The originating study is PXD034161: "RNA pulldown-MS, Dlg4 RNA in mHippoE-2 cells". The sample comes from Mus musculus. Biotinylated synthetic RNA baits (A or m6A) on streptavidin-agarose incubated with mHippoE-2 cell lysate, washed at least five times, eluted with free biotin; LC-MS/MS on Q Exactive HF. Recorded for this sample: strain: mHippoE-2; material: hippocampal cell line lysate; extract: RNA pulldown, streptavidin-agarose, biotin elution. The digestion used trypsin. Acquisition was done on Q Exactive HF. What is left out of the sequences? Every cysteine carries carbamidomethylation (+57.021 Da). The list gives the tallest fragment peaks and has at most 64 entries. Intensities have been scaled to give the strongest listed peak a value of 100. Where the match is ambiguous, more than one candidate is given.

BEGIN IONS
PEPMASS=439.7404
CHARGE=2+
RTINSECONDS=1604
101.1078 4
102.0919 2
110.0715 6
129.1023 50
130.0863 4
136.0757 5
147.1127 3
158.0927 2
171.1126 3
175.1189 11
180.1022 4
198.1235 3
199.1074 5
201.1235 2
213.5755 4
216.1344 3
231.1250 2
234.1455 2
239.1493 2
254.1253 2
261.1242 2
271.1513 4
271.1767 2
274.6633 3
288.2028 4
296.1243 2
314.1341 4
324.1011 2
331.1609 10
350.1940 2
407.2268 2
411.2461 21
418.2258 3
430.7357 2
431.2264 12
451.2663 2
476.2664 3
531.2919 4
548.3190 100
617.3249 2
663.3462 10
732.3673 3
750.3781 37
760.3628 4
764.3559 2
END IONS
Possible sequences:
1. KSDPYLR (confidence 99%)
Mods: none
Chemical formula: C39H63N11O12
Error: +0.5 ppm
Share of listed intensity explained: 63%
Bond coverage: 6 of 6
Taxon: Mus musculus
Order taken from the database: none
Ions assigned:
175.12 y1
288.20 y2
451.27 y3
548.32 y4
274.66 y4++
663.35 y5
750.38 y6
216.13 b2
331.16 b3
158.09 y1-NH3
271.18 y2-NH3
531.29 y4-NH3
732.37 y6-H2O
198.12 b2-H2O
199.11 b2-NH3
314.13 b3-NH3
101.11 a1
430.74 precursor-H2O++
431.23 precursor-NH3++
261.12 PY internal
136.08 imm. Y